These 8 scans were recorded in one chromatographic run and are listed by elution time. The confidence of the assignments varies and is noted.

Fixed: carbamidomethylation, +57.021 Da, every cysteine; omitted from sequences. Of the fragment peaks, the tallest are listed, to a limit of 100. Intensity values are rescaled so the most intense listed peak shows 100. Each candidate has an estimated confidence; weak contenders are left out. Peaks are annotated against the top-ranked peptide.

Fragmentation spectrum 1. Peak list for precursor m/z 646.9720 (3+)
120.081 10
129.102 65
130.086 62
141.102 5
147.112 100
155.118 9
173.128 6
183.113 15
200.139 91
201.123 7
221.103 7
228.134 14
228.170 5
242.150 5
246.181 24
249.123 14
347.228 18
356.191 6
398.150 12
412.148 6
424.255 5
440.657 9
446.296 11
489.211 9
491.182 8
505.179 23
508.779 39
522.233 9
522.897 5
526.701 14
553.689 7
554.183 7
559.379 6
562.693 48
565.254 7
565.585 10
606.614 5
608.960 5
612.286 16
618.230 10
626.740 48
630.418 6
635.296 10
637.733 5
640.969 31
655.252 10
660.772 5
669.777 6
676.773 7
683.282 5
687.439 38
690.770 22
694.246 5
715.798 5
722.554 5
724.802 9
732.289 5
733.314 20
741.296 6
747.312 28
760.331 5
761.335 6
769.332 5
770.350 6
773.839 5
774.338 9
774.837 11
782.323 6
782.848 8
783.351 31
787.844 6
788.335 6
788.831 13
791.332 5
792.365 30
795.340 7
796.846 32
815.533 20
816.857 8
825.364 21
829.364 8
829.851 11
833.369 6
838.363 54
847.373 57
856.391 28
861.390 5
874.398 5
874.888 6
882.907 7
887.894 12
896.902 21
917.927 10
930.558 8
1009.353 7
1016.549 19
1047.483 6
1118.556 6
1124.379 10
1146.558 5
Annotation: 147.112 y1, 246.181 y2, 347.228 y3, 446.296 y4, 559.379 y5, 630.418 y6, 687.439 y7, 815.533 y8, 930.558 y9, 792.365 y15++, 856.391 y16++, 608.960 y17+++, 228.134 b2, 356.191 b3, 694.246 b6, 1009.353 b9, 1124.379 b10, 626.740 b11++, 655.252 b12++, 690.770 b13++, 747.312 b14++, 796.846 b15++, 847.373 b16++, 896.902 b17++, 129.102 y1-H2O, 130.086 y1-NH3, 228.170 y2-H2O, 783.351 y15-H2O++, 618.230 b11-NH3++, 787.844 b15-H2O++, 788.335 b15-NH3++, 838.363 b16-H2O++, 887.894 b17-H2O++, 200.139 a2, 640.969 parent-H2O+++, 173.128 int VT-CO, 183.113 int VT-H2O, 201.123 int VT, 242.150 int LQ
Match: NLQGENEGEDKGAIVTVK and a calcium ion in place of two protons (+37.947 Da), position not fixed by the fragments
Match confidence: strong, 90%

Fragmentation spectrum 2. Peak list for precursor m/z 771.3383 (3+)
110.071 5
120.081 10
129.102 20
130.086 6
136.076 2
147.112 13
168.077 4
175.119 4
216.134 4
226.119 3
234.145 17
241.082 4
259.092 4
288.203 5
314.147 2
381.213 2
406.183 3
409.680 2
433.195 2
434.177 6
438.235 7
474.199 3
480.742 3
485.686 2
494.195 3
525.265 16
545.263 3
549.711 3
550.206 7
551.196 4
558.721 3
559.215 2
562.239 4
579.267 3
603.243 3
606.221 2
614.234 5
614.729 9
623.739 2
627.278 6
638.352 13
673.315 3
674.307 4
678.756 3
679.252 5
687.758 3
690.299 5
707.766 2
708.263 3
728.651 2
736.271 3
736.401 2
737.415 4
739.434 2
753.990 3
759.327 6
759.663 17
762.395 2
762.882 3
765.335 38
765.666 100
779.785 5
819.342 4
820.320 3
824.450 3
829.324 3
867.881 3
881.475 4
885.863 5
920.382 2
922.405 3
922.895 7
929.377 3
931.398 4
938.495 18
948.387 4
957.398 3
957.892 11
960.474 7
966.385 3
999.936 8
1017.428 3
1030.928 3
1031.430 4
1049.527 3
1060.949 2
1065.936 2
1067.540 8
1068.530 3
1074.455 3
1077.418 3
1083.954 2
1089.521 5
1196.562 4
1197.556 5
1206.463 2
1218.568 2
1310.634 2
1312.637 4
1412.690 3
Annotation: 147.112 y1, 234.145 y2, 381.213 y3, 438.235 y4, 525.265 y5, 638.352 y6, 737.415 y7, 824.450 y8, 881.475 y9, 938.495 y10, 1089.521 y11, 545.263 y11++, 1218.568 y12, 674.307 y13++, 931.398 y17++, 999.936 y18++, 728.651 y20+++, 314.147 b3, 579.267 b5, 687.758 b11++, 129.102 y1-H2O, 130.086 y1-NH3, 216.134 y2-H2O, 922.405 y17-H2O++, 922.895 y17-NH3++, 1083.954 y20-NH3++, 168.077 b2-H2O, 433.195 b4-H2O, 434.177 b4-NH3, 562.239 b5-NH3, 690.299 b6-NH3, 819.342 b7-NH3, 409.680 b7-H2O++, 948.387 b8-NH3, 474.199 b8-H2O++, 1077.418 b9-NH3, 1206.463 b10-NH3, 603.243 b10-H2O++, 678.756 b11-H2O++, 679.252 b11-NH3++, 707.766 b12-NH3++, 736.271 b13-NH3++, 779.785 b14-NH3++, 829.324 b15-NH3++, 885.863 b16-NH3++, 929.377 b17-NH3++, 957.398 b18-H2O++, 957.892 b18-NH3++, 1030.928 b19-H2O++, 1031.430 b19-NH3++, 1074.455 b20-H2O++, 765.335 parent-H2O+++, 765.666 parent-NH3+++, 241.082 int EE-H2O, 259.092 int EE, 110.071 imm. H, 120.081 imm. F, 708.263 b12-NH3++ isotope
Match: QGQHQQEEEEEGGSVLSGFSK with a sodium ion in place of a proton (+21.982 Da); the site is not settled
Match confidence: strong, 90%

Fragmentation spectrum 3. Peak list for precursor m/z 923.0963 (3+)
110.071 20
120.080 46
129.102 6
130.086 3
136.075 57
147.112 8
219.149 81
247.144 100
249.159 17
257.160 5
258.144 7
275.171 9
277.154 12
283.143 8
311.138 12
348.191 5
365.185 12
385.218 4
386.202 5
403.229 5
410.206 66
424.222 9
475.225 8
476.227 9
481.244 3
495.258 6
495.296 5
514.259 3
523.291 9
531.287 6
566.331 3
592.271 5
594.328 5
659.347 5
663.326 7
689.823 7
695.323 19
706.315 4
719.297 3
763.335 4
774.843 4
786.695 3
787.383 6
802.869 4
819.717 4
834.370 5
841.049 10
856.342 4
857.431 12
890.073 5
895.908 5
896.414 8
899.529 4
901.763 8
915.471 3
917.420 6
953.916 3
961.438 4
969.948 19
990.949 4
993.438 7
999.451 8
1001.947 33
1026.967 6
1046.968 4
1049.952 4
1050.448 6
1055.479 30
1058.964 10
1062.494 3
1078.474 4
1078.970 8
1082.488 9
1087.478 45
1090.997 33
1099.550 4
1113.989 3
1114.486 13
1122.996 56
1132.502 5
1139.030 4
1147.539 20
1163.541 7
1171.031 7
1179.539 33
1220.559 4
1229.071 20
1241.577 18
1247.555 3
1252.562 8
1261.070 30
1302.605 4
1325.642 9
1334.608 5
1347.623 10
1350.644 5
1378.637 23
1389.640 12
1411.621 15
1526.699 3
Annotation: 147.112 y1, 275.171 y2, 403.229 y3, 531.287 y4, 659.347 y5, 915.471 y7, 1062.494 y8, 1163.541 y9, 1389.640 y11, 695.323 y11++, 1526.699 y12, 1001.947 y16++, 1058.964 y17++, 1087.478 y18++, 1122.996 y19++, 1179.539 y20++, 786.695 y20+++, 1261.070 y21++, 841.049 y21+++, 1334.608 y22++, 890.073 y22+++, 247.144 b2, 410.206 b3, 523.291 b4, 594.328 b5, 999.451 b9, 1241.577 b11, 1378.637 b12, 689.823 b12++, 802.869 b14++, 990.949 b17++, 129.102 y1-H2O, 130.086 y1-NH3, 257.160 y2-H2O, 258.144 y2-NH3, 385.218 y3-H2O, 386.202 y3-NH3, 514.259 y4-NH3, 1099.550 y9-CH4SO, 1325.642 y11-CH4SO, 663.326 y11-CH4SO++, 969.948 y16-CH4SO++, 993.438 y16-NH3++, 1026.967 y17-CH4SO++, 1050.448 y17-NH3++, 1055.479 y18-CH4SO++, 1078.474 y18-H2O++, 1078.970 y18-NH3++, 1090.997 y19-CH4SO++, 1113.989 y19-H2O++, 1114.486 y19-NH3++, 1147.539 y20-CH4SO++, 1171.031 y20-NH3++, 1229.071 y21-CH4SO++, 1252.562 y21-NH3++, 1302.605 y22-CH4SO++, 219.149 a2, 495.296 a4, 566.331 a5, 1350.644 a12, 901.763 parent-CH4SO+++, 917.420 parent-NH3+++, 249.159 int YL-CO, 277.154 int YL, 283.143 int FY-CO, 311.138 int FY, 348.191 int YLA, 424.222 int FYL, 495.258 int FYLA, 110.071 imm. H, 120.080 imm. F, 136.075 imm. Y
Match: VFYLAGNPDIEHPETM(+15.99)QQQQQQK with a sodium ion in place of a proton (+21.982 Da); the site is not settled
Match confidence: strong, 90%

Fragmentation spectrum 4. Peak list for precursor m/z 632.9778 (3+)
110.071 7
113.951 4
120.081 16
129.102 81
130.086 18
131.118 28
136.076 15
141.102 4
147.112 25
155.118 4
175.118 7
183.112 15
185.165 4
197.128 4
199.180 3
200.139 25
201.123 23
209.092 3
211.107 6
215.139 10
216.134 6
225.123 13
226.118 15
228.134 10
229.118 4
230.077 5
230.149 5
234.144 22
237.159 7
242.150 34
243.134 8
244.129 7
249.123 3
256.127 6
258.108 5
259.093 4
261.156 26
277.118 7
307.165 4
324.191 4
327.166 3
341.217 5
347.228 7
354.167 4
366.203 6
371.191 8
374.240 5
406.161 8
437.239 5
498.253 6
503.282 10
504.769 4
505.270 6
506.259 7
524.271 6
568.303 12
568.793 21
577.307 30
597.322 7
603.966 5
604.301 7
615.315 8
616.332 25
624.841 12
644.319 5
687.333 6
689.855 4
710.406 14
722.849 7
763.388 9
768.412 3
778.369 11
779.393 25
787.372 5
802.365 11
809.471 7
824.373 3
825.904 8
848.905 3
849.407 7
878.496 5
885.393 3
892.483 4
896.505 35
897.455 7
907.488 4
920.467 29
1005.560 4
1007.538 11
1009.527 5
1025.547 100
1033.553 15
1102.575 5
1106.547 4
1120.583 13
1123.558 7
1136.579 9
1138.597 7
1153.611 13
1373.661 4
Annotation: 147.112 y1, 261.156 y2, 374.240 y3, 503.282 y4, 779.393 y6, 907.488 y7, 504.769 y8++, 1123.558 y9, 1373.661 y11, 687.333 y11++, 722.849 y12++, 787.372 y13++, 211.107 b2, 324.191 b3, 524.271 b5, 129.102 y1-H2O, 130.086 y1-NH3, 244.129 y2-NH3, 778.369 y13-H2O++, 307.165 b3-NH3, 506.259 b5-H2O, 183.112 a2, 406.161 int FEE, 120.081 imm. F, 136.076 imm. Y
Match: N(-17.03)ILEASYDTKFEEINK
Match confidence: weak, 60%

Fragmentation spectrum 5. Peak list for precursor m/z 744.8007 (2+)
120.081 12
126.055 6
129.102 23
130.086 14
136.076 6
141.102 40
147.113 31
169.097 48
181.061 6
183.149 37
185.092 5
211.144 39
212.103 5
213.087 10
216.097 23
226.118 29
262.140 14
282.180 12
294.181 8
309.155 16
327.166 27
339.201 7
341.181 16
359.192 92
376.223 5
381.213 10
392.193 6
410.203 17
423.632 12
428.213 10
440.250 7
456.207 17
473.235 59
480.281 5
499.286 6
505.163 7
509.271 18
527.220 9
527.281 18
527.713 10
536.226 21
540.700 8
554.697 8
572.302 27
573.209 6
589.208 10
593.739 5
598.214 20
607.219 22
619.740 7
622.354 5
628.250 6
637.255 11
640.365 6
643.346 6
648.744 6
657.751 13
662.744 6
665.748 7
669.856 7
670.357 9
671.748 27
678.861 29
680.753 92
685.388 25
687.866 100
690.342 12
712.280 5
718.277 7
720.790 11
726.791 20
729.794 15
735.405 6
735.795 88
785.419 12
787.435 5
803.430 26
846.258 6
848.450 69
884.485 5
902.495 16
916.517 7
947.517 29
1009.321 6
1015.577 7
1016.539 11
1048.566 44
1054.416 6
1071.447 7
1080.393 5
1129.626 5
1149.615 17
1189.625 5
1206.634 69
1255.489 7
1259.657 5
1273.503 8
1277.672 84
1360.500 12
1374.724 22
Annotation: 147.113 y1, 294.181 y2, 381.213 y3, 480.281 y4, 643.346 y5, 1071.447 y8, 536.226 y8++, 593.739 y9++, 1273.503 y10, 637.255 y10++, 216.097 b2, 846.258 b7, 1009.321 b8, 129.102 y1-H2O, 130.086 y1-NH3, 1054.416 y8-NH3, 527.220 y8-H2O++, 527.713 y8-NH3++, 1255.489 y10-H2O, 628.250 y10-H2O++, 735.795 parent-H2O++, 120.081 imm. F, 136.076 imm. Y
Match: SQSDNFEYVSFK with a calcium ion in place of two protons (+37.947 Da) (unlocalised)
Match confidence: moderate, 75%

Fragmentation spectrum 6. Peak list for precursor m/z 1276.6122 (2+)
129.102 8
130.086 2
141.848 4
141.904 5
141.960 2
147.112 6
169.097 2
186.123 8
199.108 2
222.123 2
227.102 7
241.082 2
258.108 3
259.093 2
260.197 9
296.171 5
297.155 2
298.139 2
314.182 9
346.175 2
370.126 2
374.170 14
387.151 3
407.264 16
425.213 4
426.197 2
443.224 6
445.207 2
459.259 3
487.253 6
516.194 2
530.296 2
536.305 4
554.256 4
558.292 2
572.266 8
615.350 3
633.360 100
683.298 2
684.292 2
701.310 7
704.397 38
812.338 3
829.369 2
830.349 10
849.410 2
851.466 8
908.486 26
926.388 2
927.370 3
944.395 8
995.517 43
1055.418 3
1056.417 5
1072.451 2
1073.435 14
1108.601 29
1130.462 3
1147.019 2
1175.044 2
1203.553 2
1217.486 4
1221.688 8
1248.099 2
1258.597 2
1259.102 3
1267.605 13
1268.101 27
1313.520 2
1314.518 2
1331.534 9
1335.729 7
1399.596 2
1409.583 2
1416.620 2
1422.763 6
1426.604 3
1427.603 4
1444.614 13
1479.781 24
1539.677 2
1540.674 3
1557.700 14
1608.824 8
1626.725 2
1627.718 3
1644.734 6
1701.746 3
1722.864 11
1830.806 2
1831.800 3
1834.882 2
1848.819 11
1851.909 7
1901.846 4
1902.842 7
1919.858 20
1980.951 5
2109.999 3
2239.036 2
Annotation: 147.112 y1, 260.197 y2, 407.264 y3, 536.305 y4, 633.360 y5, 704.397 y6, 851.466 y7, 908.486 y8, 995.517 y9, 1108.601 y10, 1221.688 y11, 1335.729 y12, 1422.763 y13, 1479.781 y14, 1608.824 y15, 1722.864 y16, 1851.909 y17, 1980.951 y18, 2109.999 y19, 2239.036 y20, 1248.099 y22++, 186.123 b2, 314.182 b3, 443.224 b4, 572.266 b5, 701.310 b6, 830.349 b7, 944.395 b8, 1073.435 b9, 1130.462 b10, 1217.486 b11, 1331.534 b12, 1444.614 b13, 1557.700 b14, 1644.734 b15, 1701.746 b16, 1848.819 b17, 1919.858 b18, 1147.019 b21++, 1203.553 b22++, 129.102 y1-H2O, 130.086 y1-NH3, 615.350 y5-H2O, 1834.882 y17-NH3, 1175.044 y21-H2O++, 169.097 b2-NH3, 296.171 b3-H2O, 297.155 b3-NH3, 425.213 b4-H2O, 426.197 b4-NH3, 554.256 b5-H2O, 683.298 b6-H2O, 812.338 b7-H2O, 926.388 b8-H2O, 927.370 b8-NH3, 1055.418 b9-H2O, 1056.417 b9-NH3, 1313.520 b12-H2O, 1426.604 b13-H2O, 1539.677 b14-H2O, 1540.674 b14-NH3, 1626.725 b15-H2O, 1627.718 b15-NH3, 1830.806 b17-H2O, 1831.800 b17-NH3, 1901.846 b18-H2O, 1902.842 b18-NH3, 1416.620 a13, 1267.605 parent-H2O++, 1268.101 parent-NH3++, 199.108 int PE-CO, 227.102 int PE, 241.082 int Q(+0.98)E-H2O, 258.108 int QQ(+0.98), 259.093 int Q(+0.98)E, 298.139 int APE, 374.170 int PEF, 387.151 int QQ(+0.98)E, 445.207 int FAPE, 487.253 int PEFL, 516.194 int QQ(+0.98)EE, 1314.518 b12-H2O isotope, 1427.603 b13-H2O isotope
Match: GKQQ(+0.98)EEENEGSNILSGFAPEFLK
Match confidence: very strong, 99%
Mods: deamidation on Q4; Mass error: +0.8 ppm; Bonds covered: 22 of 22; Order taken from the database: none

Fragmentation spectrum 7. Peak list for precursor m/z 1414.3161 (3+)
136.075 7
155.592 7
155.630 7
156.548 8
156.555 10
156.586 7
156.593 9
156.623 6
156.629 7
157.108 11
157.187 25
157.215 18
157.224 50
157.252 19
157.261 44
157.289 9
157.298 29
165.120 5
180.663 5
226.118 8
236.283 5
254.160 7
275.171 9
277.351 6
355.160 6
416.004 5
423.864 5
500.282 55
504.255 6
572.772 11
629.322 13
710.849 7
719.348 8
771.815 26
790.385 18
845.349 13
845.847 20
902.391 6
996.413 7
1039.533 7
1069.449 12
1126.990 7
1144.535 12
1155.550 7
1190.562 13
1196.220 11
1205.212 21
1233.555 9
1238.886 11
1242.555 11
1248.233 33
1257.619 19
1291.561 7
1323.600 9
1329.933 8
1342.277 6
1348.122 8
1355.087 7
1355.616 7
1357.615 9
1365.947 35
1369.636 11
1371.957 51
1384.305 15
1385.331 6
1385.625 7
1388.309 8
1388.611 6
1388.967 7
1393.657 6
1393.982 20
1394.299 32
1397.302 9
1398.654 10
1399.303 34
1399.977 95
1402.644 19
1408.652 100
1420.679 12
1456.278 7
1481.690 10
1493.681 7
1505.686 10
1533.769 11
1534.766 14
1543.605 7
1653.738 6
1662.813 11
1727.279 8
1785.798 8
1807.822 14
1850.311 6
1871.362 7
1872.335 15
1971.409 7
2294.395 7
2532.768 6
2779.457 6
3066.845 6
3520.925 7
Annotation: 275.171 y2, 500.282 y4, 629.322 y5, 771.815 y13++, 845.349 y14++, 1069.449 y18++, 1329.933 y35+++, 254.160 b2, 504.255 b4, 719.348 b6, 790.385 b7, 1144.535 b10, 572.772 b10++, 1257.619 b11, 1420.679 b12, 710.849 b12++, 1533.769 b13, 1871.362 b33++, 1408.652 parent-NH3+++, 355.160 int PQE, 136.075 imm. Y, 845.847 y14++ isotope, 1534.766 b13 isotope
Match: RPSYTNAPQEIYIQQGSGIFGMIFPGCPSTFEEPQQK, carrying a calcium ion in place of two protons (+37.947 Da) at an undetermined site
Match confidence: weak, 40%

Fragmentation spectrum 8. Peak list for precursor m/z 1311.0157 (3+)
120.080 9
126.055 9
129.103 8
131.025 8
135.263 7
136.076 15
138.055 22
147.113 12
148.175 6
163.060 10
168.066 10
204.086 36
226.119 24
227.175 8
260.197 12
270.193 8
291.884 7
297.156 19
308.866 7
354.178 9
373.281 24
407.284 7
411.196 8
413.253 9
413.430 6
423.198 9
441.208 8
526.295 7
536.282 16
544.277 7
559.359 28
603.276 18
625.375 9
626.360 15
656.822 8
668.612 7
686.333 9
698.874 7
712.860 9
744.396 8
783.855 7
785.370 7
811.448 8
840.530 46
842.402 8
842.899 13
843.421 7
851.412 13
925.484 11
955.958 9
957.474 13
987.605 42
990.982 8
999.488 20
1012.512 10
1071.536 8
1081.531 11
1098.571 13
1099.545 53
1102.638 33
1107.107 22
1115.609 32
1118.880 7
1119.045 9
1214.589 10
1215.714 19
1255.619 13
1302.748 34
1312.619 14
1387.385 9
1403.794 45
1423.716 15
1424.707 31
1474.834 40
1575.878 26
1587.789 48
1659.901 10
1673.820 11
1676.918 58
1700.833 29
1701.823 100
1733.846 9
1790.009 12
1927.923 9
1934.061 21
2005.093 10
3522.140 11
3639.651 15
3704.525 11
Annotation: 147.113 y1, 260.197 y2, 373.281 y3, 559.359 y4, 840.530 y7, 987.605 y8, 1102.638 y9, 1215.714 y10, 1302.748 y11, 1403.794 y12, 1474.834 y13, 1575.878 y14, 1676.918 y15, 1790.009 y16, 1934.061 y18, 2005.093 y19, 1115.609 y21++, 270.193 b2, 626.360 b5, 811.448 b7, 925.484 b8, 1012.512 b9, 1099.545 b10, 1424.707 b13, 712.860 b13++, 1587.789 b14, 1701.823 b15, 851.412 b15++, 999.488 b18++, 129.103 y1-H2O, 1659.901 y15-NH3, 1107.107 y21-NH3++, 1081.531 b10-H2O, 842.402 b15-H2O++, 842.899 b15-NH3++, 990.982 b18-NH3++, 1119.045 b21-H2O++, 1255.619 b24-H2O++, 1673.820 a15, 226.119 int PQ, 227.175 int LL, 297.156 int PQA, 354.178 int PQAG, 411.196 int NPQA, 413.253 int LWL, 441.208 int PQAGS, 603.276 int PDIYN, 120.080 imm. F, 136.076 imm. Y
Match: LRQN(+0.98)IGQNSSPDIYNPQAGSITTATSLDFPALWLLK
Match confidence: weak, 60%
Runners-up: LRQ(+0.98)NIGQNSSPDIYNPQAGSITTATSLDFPALWLLK [very weak, 25%]; LRQNIGQ(+0.98)NSSPDIYNPQAGSITTATSLDFPALWLLK [very weak, 10%]
The site of the modification is ambiguous.

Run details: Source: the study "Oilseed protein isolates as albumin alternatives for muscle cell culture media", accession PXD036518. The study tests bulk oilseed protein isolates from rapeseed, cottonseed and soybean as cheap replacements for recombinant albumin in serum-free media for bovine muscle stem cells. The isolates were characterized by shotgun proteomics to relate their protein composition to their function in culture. Recorded for this sample: organism: Glycine max; material: soybean protein isolate; extract: alkaline extraction, acid precipitation, soluble at pH 7.2, ultrafiltration 3 kDa. Protein cleavage by trypsin. Instrument: Orbitrap Exploris 480, HCD.